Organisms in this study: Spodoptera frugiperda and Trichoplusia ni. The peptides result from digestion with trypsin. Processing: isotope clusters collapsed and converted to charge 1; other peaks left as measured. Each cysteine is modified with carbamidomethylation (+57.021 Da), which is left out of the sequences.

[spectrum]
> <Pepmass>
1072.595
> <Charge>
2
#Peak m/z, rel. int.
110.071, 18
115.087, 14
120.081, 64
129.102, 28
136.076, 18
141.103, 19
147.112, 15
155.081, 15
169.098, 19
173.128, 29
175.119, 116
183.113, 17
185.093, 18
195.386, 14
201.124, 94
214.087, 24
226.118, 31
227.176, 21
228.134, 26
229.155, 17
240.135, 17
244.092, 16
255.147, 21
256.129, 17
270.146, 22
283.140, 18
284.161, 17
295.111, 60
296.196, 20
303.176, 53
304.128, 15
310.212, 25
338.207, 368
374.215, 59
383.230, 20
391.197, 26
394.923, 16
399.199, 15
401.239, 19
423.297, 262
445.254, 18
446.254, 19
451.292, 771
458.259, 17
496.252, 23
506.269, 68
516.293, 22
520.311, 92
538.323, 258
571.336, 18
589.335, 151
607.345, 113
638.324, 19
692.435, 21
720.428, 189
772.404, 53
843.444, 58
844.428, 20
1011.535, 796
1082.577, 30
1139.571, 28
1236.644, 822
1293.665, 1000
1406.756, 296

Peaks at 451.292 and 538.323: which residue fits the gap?
Delta = 87.031; match: serine (S) (residue mass 87.032).

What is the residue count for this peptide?
It contains 24 residues.

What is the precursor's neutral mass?
A neutral mass of 2143.175 Da follows from (m/z − 1.00728) × 2.

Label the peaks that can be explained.
175.119 (y1) | 303.176 (y3) | 374.215 (y4) | 445.254 (y5) | 516.293 (y6) | 772.404 (y9) | 843.444 (y10) | 1011.535 (y12) | 506.269 (y12^2) | 1082.577 (y13) | 1236.644 (y15) | 1293.665 (y16) | 1406.756 (y17) | 338.207 (b3) | 451.292 (b4) | 538.323 (b5) | 520.311 (b5-18) | 607.345 (b6-18) | 720.428 (b7-18) | 310.212 (a3) | 423.297 (a4) | 141.103 (int AP-28) | 155.081 (int GP) | 169.098 (int AP) | 173.128 (int LS-28) | 183.113 (int LS-18) | 201.124 (int LS) | 226.118 (int PGA) | 227.176 (int LL) | 240.135 (int APA) | 283.140 (int GPGA) | 401.239 (int LLSS) | 496.252 (int PAAGAQ)

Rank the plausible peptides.
* [-17.0265]-QLLLSSLLGPGAPAAGAQAAAGAR: 99%